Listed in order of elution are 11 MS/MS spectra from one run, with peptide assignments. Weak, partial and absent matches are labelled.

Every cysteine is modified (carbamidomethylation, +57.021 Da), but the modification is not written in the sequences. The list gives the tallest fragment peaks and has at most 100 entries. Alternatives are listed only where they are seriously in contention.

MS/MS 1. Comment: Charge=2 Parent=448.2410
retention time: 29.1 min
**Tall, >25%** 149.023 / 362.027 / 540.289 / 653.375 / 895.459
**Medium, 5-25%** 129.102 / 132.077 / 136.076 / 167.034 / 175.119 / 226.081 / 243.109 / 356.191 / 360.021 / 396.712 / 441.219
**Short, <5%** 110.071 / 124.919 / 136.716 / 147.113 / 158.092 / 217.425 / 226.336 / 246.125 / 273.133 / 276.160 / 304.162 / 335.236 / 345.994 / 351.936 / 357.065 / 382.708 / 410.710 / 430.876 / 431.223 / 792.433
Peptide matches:
1. NQLVHER (prob. 0.99)
Matched intensity: 35%; Bond coverage: 5 of 6; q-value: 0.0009; Measured neutral mass: 894.467 Da
Explained peaks:
mz,ion
175.119,y(1)
304.162,y(2)
441.219,y(3)
540.289,y(4)
653.375,y(5)
243.109,b(2)
356.191,b(3)
158.092,y(1)-NH3
382.708,y(6)-NH3^2+
226.081,b(2)-NH3
110.071,imm H

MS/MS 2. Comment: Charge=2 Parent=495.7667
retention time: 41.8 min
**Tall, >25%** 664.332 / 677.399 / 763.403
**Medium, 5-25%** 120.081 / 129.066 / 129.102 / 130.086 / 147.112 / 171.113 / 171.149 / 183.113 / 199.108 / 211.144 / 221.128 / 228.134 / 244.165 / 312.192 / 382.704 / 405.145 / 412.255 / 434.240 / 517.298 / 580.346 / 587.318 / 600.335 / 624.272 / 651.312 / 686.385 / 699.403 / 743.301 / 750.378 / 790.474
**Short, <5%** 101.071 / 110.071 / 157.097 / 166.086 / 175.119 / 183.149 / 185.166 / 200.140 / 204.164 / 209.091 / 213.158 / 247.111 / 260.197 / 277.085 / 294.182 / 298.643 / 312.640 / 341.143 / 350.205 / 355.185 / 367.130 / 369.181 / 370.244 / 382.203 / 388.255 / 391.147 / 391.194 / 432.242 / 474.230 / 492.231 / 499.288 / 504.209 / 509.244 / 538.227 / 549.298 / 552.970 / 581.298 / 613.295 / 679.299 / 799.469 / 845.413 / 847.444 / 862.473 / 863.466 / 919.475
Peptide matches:
1. AGVVM(+15.99)EQLK (prob. 0.99)
Matched intensity: 39%; Bond coverage: 7 of 8; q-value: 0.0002; Measured neutral mass: 989.519 Da
Explained peaks:
mz,ion
147.112,y(1)
260.197,y(2)
388.255,y(3)
517.298,y(4)
664.332,y(5)
763.403,y(6)
382.203,y(6)^2+
862.473,y(7)
129.066,b(2)
228.134,b(3)
129.102,y(1)-H2O
130.086,y(1)-NH3
370.244,y(3)-H2O
499.288,y(4)-H2O
600.335,y(5)-CH4SO
699.403,y(6)-CH4SO
350.205,y(6)-CH4SO^2+
101.071,a(2)
200.140,a(3)
405.145,internal M(+15.99)EQ
504.209,internal VM(+15.99)EQ
Probable second peptide in the scan: DKQDHIVIM(+15.99)SER [z=3] - y(1) 175.119, y(3) 391.194, y(4) 538.227, b(5) 624.272, y(5) 651.312, y(6) 750.378, y(7) 863.466

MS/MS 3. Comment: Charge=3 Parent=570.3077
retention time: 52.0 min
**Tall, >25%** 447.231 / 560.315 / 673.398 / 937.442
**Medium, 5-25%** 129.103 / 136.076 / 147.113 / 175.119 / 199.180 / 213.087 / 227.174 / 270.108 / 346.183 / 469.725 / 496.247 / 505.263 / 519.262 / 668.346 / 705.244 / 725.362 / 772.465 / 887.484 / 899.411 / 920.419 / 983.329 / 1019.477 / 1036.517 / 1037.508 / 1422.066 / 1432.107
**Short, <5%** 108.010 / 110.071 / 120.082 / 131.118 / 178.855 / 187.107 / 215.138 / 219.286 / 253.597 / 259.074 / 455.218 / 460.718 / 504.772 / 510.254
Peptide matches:
1. GSGRPVNGPDVIITGNR (prob. 0.99)
Matched intensity: 74%; Bond coverage: 9 of 16; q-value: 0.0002; Measured neutral mass: 1707.901 Da
Explained peaks:
mz,ion
175.119,y(1)
346.183,y(3)
447.231,y(4)
560.315,y(5)
673.398,y(6)
772.465,y(7)
887.484,y(8)
668.346,b(7)
725.362,b(8)
937.442,b(10)
1036.517,b(11)
920.419,b(10)-NH3
460.718,b(10)-NH3^2+
510.254,b(11)-NH3^2+
199.180,internal II-CO
213.087,internal PD
215.138,internal IT
227.174,internal II
270.108,internal GPD

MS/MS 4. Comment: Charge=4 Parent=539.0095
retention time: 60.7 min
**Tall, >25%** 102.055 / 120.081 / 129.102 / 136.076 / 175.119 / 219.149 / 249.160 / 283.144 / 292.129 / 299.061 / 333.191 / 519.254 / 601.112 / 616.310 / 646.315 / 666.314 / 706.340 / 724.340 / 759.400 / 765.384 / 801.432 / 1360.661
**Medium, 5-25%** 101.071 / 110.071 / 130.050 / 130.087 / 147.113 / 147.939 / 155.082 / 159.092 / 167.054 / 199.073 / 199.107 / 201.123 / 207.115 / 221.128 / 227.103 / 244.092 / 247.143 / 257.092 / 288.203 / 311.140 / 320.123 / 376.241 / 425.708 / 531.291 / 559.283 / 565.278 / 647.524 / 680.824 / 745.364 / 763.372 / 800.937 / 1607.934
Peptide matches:
1. KFVDSESPENEKFPGEWK (prob. 0.90)
Matched intensity: 40%; Bond coverage: 7 of 17; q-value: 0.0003; Measured neutral mass: 2152.009 Da
Explained peaks:
mz,ion
147.113,y(1)
333.191,y(2)
519.254,y(4)
616.310,y(5)
763.372,y(6)
1360.661,y(11)
680.824,y(11)^2+
724.340,y(12)^2+
706.340,b(6)
129.102,y(1)-H2O
130.087,y(1)-NH3
745.364,y(6)-H2O
559.283,b(5)-H2O
102.055,imm E
120.081,imm F
159.092,imm W

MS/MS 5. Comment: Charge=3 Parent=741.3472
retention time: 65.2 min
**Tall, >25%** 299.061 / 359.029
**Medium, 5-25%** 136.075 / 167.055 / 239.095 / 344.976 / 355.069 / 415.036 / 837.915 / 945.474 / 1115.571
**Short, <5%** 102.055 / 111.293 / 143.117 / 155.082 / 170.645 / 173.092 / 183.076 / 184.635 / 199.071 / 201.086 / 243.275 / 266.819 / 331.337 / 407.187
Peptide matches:
1. EAESMGLCTQGLGGGYLVHDK (prob. 0.60)
Measured neutral mass: 2221.020 Da
Explained peaks:
mz,ion
945.474,y(9)
1115.571,y(11)
837.915,y(16)^2+
201.086,b(2)
183.076,b(2)-H2O
102.055,a(1)
173.092,a(2)
136.075,imm Y

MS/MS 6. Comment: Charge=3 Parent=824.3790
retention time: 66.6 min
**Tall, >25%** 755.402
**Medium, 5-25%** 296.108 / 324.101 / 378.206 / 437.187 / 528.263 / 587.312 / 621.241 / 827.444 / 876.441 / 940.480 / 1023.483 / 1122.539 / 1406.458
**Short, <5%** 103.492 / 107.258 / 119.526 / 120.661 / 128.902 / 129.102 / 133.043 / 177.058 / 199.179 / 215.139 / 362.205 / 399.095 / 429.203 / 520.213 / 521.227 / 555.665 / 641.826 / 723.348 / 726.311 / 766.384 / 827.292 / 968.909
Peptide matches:
1. CYITLAQAVGM(+15.99)CM(+15.99)GGAPAGPAGTGK (prob. 0.90)
Matched intensity: 64%; Bond coverage: 7 of 24; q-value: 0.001; Measured neutral mass: 2470.115 Da
Explained peaks:
mz,ion
362.205,y(4)
587.312,y(7)
755.402,y(9)
378.206,y(9)^2+
940.480,y(12)
726.311,y(16)^2+
324.101,b(2)
437.187,b(3)
129.102,y(1)-H2O
520.213,b(4)-H2O
133.043,a(1)
296.108,a(2)
215.139,internal IT

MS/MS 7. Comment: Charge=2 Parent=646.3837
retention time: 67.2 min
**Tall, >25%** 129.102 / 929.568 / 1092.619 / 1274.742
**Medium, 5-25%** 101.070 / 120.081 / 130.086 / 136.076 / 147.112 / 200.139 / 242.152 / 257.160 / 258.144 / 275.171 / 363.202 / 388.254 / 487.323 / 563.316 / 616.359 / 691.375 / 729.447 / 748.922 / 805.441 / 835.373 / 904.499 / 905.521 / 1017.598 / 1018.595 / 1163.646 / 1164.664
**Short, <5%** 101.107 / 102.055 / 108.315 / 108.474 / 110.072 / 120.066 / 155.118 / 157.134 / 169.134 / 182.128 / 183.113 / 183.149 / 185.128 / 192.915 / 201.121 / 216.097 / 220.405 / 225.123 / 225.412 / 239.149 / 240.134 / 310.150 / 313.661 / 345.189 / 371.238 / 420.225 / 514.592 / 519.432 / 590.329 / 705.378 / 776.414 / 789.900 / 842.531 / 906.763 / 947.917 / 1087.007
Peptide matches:
1. KAYSLLEVIQK (prob. 0.99)
Matched intensity: 67%; Bond coverage: 10 of 10; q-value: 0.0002; Measured neutral mass: 1290.753 Da
Explained peaks:
mz,ion
147.112,y(1)
275.171,y(2)
388.254,y(3)
487.323,y(4)
616.359,y(5)
729.447,y(6)
842.531,y(7)
929.568,y(8)
1092.619,y(9)
1163.646,y(10)
200.139,b(2)
363.202,b(3)
563.316,b(5)
805.441,b(7)
904.499,b(8)
1017.598,b(9)
129.102,y(1)-H2O
130.086,y(1)-NH3
257.160,y(2)-H2O
258.144,y(2)-NH3
182.128,b(2)-H2O
183.113,b(2)-NH3
345.189,b(3)-H2O
101.107,a(1)
201.121,internal SL
101.070,imm Q
102.055,imm E
136.076,imm Y

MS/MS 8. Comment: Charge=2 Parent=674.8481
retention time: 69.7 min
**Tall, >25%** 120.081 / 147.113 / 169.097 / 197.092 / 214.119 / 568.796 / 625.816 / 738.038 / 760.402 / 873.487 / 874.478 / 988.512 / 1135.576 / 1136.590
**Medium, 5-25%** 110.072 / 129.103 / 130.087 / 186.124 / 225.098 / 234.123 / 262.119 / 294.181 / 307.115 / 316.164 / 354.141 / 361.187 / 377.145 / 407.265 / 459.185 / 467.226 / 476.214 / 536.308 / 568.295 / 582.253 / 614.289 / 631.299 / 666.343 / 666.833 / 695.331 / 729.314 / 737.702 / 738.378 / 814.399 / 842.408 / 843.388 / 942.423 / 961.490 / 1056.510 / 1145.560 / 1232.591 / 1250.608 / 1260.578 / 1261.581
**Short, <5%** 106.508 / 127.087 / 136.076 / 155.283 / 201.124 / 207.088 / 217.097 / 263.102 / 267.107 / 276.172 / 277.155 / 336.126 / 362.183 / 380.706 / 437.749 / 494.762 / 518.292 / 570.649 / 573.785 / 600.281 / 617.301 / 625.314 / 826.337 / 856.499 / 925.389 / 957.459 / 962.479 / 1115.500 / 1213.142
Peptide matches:
1. VNFDISHELFK (prob. 0.99)
Matched intensity: 59%; Bond coverage: 9 of 10; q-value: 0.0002; Measured neutral mass: 1347.682 Da
Explained peaks:
mz,ion
147.113,y(1)
294.181,y(2)
407.265,y(3)
536.308,y(4)
760.402,y(6)
380.706,y(6)^2+
873.487,y(7)
988.512,y(8)
494.762,y(8)^2+
1135.576,y(9)
568.295,y(9)^2+
625.314,y(10)^2+
214.119,b(2)
361.187,b(3)
476.214,b(4)
942.423,b(8)
129.103,y(1)-H2O
130.087,y(1)-NH3
276.172,y(2)-H2O
277.155,y(2)-NH3
518.292,y(4)-H2O
1232.591,y(10)-NH3
197.092,b(2)-NH3
459.185,b(4)-NH3
186.124,a(2)
666.343,precursor-NH3^2+
201.124,internal IS
207.088,internal SH-H2O
225.098,internal SH
234.123,internal NF-CO
262.119,internal NF
263.102,internal FD
267.107,internal HE
354.141,internal SHE
377.145,internal NFD
467.226,internal ISHE
110.072,imm H
120.081,imm F

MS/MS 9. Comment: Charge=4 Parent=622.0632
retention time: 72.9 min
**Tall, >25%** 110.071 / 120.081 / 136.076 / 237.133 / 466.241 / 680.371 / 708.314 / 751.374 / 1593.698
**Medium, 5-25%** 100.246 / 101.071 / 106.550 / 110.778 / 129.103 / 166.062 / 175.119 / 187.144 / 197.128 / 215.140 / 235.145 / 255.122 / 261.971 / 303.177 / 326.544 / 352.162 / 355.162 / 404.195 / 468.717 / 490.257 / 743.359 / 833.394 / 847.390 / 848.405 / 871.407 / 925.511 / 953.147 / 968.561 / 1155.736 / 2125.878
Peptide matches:
1. VHDFM(+15.99)PENVHISGNVLTIYGAR (prob. 0.90)
Matched intensity: 56%; Bond coverage: 7 of 21; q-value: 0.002; Measured neutral mass: 2484.224 Da
Explained peaks:
mz,ion
175.119,y(1)
303.177,y(3)
466.241,y(4)
680.371,y(6)
237.133,b(2)
352.162,b(3)
1593.698,b(14)
187.144,internal LT-CO
197.128,internal LT-H2O
215.140,internal LT
110.071,imm H
120.081,imm F
136.076,imm Y

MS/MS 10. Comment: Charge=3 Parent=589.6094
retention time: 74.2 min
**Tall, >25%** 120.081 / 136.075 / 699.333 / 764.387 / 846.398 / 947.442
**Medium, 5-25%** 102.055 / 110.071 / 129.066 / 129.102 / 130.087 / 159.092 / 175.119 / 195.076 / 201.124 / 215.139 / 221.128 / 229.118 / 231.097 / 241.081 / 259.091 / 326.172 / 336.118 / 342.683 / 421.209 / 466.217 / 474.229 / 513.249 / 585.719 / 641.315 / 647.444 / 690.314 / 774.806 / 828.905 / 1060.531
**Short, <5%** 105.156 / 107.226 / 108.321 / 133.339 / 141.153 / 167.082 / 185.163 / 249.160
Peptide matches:
1. EEIDGYITFWNSHR (prob. 0.99)
Matched intensity: 73%; Bond coverage: 7 of 13; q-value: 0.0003; Measured neutral mass: 1765.806 Da
Explained peaks:
mz,ion
175.119,y(1)
513.249,y(4)
699.333,y(5)
846.398,y(6)
947.442,y(7)
474.229,y(7)^2+
1060.531,y(8)
259.091,b(2)
241.081,b(2)-H2O
102.055,a(1)
231.097,a(2)
201.124,internal ID-CO
215.139,internal IT
229.118,internal ID
336.118,internal DGY
110.071,imm H
120.081,imm F
136.075,imm Y
159.092,imm W

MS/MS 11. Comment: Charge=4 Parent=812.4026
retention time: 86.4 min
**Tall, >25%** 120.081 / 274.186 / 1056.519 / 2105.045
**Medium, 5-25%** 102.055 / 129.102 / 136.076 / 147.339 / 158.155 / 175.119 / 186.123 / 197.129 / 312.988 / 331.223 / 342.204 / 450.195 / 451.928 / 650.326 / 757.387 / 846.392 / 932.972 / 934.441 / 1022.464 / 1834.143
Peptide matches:
1. QLDEM(+15.99)IEFITEQNNILDKPINDLDDVR (prob. 0.60)
Measured neutral mass: 3245.581 Da
Explained peaks:
mz,ion
175.119,y(1)
274.186,y(2)
846.392,y(7)
1056.519,y(9)
650.326,y(11)^2+
1022.464,b(8)
932.972,y(16)-NH3^2+
342.204,internal ILD
102.055,imm E
120.081,imm F

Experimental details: In terms of species, the sample is from Drosophila melanogaster. Recorded for this sample: strain: w1118; material: sperm from seminal vesicles; time: 7 days old; medium: cornmeal medium. Cleaved with trypsin. Run on Q Exactive.